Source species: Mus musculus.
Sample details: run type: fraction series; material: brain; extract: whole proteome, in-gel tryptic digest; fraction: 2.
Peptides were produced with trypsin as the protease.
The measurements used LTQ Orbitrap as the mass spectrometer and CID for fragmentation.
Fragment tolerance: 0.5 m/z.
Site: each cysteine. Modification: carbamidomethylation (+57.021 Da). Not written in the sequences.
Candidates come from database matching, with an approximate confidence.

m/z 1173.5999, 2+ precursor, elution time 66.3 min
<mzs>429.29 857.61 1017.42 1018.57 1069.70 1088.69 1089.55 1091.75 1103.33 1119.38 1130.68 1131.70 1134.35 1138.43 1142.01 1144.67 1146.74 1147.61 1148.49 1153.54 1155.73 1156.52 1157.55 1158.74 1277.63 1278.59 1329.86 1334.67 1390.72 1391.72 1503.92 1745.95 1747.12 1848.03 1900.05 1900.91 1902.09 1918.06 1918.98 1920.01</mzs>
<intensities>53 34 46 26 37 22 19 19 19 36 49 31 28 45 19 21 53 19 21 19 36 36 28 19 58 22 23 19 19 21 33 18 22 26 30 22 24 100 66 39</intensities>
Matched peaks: [(429.29, "y4"), (857.61, "y8"), (1017.42, "y9 +C"), (1130.68, "y10 +L"), (1277.63, "y11 +M[Oxidation]"), (1390.72, "y12 +I"), (1503.92, "y13 +L"), (1745.95, "y15 +NQ"), (1088.69, "y19^2"), (1138.43, "y20^2 +V"), (1069.70, "b10"), (1329.86, "b12 +M[Oxidation]L"), (1918.06, "b17"), (1900.05, "b17-H2O"), (1018.57, "y9 M+1"), (1131.70, "y10 M+1"), (1278.59, "y11 M+1"), (1747.12, "y15 M+1"), (1900.91, "b17-H2O M+1"), (1918.98, "b17 M+1")]
Best match: AVTESINQLIM[Oxidation]LCTQQAPGQK, 90%
Modified residues: oxidation on M11
Molecular formula: C98H168N28O34S2
Precursor error: +5.7 ppm
Bonds covered: 10 of 20
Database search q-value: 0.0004
Species: Mus musculus
Precursor neutral mass: 2345.185 Da